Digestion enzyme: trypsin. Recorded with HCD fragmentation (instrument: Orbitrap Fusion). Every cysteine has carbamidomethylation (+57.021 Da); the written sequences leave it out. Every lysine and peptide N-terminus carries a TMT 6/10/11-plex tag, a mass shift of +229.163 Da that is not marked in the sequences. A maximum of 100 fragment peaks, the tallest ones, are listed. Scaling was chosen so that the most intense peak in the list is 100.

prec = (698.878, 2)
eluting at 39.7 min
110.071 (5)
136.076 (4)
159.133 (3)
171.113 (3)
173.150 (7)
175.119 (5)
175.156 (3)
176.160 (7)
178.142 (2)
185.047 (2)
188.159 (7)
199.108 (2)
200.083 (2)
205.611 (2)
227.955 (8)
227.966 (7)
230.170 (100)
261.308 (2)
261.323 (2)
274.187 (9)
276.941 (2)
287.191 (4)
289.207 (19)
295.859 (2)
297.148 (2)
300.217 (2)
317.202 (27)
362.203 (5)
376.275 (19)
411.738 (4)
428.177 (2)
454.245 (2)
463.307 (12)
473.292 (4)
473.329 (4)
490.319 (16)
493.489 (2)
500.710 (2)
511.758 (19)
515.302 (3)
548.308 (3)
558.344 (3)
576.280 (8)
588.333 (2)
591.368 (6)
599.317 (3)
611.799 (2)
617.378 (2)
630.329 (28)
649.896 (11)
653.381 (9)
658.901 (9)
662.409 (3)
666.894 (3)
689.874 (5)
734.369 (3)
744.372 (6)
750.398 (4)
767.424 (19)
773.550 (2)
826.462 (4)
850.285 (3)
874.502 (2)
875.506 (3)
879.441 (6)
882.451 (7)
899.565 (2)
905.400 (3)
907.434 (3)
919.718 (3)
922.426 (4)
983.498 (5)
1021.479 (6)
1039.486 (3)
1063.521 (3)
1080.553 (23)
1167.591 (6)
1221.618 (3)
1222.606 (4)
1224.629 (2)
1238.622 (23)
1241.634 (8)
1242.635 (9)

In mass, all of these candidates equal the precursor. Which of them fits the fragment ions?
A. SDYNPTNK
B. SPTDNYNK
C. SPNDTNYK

SPTDNYNK, choice B. For the b and y ions, the match counts are 7 for A, 13 for B and 7 for C.

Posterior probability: 99%
Peaks accounted for: 376.275 is y1; 490.319 is y2; 653.381 is y3; 767.424 is y4; 882.451 is y5; 983.498 is y6; 1080.553 is y7; 317.202 is b1; 515.302 is b3; 630.329 is b4; 744.372 is b5; 907.434 is b6; 1021.479 is b7; 473.292 is y2-NH3; 750.398 is y4-NH3; 1063.521 is y7-NH3; 289.207 is a1; 879.441 is a6; 689.874 is prec-H2O^2+; 428.177 is int. PTDN; 136.076 is immonium Y; 230.170 is tag ion